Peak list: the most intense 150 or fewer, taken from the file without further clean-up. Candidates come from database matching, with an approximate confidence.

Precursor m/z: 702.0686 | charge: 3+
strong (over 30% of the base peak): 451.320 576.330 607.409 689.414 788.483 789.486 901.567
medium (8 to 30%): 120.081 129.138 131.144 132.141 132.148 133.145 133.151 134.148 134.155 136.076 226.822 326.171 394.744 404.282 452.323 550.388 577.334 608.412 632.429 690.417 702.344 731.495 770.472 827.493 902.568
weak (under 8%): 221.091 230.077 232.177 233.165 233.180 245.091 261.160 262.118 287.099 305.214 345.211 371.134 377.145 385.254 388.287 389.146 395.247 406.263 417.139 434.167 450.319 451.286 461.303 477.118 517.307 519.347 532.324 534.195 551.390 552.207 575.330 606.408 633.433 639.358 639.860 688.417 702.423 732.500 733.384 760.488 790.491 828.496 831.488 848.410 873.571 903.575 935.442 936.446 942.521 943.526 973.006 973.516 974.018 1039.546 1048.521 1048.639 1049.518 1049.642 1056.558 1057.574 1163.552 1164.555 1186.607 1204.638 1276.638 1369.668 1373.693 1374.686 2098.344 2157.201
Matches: {"(tmtpro)-VGDIVIFNDGYGVK(tmtpro)": "high"}
PTMs: a TMTpro tag on the N-terminus and a TMTpro tag on K14 | Elemental formula: C85[13C]14H156N18[15N]4O27 | Cleavages seen: 13 of 13 | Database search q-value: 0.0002 | Observed mass: 2103.184 Da
Matched peaks: y1 at 451.320, y2 at 550.388, y3 at 607.409, y4 at 770.472, y5 at 827.493, y6 at 942.521, y7 at 1056.558, b1 at 404.282, b2 at 461.303, b3 at 576.330, b4 at 689.414, b5 at 788.483, b6 at 901.567, b7 at 1048.639, y7-NH3 at 1039.546, y8-NH3 at 1186.607, a5 at 760.488, a6 at 873.571, GY internal at 221.091, ND internal at 230.077, IF-CO internal at 233.165, IF internal at 261.160, FN internal at 262.118, NDG internal at 287.099, FND internal at 377.145, FNDG internal at 434.167, immonium F at 120.081, immonium Y at 136.076, whole tag at 305.214, reporter at 129.138, reporter at 131.144, reporter at 132.141, reporter at 132.148, reporter at 133.145, reporter at 133.151, reporter at 134.148, reporter at 134.155, y1 13C at 452.323, y2 13C at 551.390, b3 13C at 577.334, y3 13C at 608.412, b4 13C at 690.417, b5 13C at 789.486, b5 13C2 at 790.491, y5 13C at 828.496, b6 13C at 902.568, b6 13C2 at 903.575, y6 13C at 943.526, b7 13C at 1049.642

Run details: Digestion of the proteins employed trypsin. The measurements were made on Orbitrap Fusion Lumos.